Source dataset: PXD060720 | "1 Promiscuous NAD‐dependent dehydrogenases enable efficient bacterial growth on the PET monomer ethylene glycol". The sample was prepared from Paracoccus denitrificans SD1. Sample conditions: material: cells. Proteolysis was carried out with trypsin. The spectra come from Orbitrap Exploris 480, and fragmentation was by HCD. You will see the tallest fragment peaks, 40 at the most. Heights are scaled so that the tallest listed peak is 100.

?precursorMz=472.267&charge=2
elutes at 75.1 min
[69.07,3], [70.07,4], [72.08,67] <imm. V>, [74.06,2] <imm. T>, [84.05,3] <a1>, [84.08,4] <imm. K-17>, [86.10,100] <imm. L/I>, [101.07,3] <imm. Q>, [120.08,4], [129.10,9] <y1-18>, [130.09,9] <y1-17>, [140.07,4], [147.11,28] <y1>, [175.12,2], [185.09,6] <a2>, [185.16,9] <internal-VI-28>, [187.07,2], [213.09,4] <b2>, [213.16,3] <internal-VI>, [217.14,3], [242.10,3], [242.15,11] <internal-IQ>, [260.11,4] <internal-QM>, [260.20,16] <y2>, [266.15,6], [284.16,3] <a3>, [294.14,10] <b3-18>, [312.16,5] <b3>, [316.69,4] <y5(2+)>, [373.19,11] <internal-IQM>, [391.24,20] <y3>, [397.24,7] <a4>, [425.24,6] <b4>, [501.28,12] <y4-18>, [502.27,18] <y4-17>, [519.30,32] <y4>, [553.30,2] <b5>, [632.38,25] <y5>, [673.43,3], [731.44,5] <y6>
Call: (pyro)-QTVIQMLK
Confidence in the match: near certain, 99%
Not ruled out: nothing close
Modified residues: cyclisation to pyroglutamate on the N-terminus
Molecular formula: C42H74N10O12S
Backbone bonds with an ion: 6 of 7
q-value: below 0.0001
Protein: Branched-chain-amino-acid aminotransferase (ilvE, A1B595)
Location: 221-228
Organism: Paracoccus denitrificans
Neutral mass: 942.519 Da
Order not shown by the fragments: Q1-T2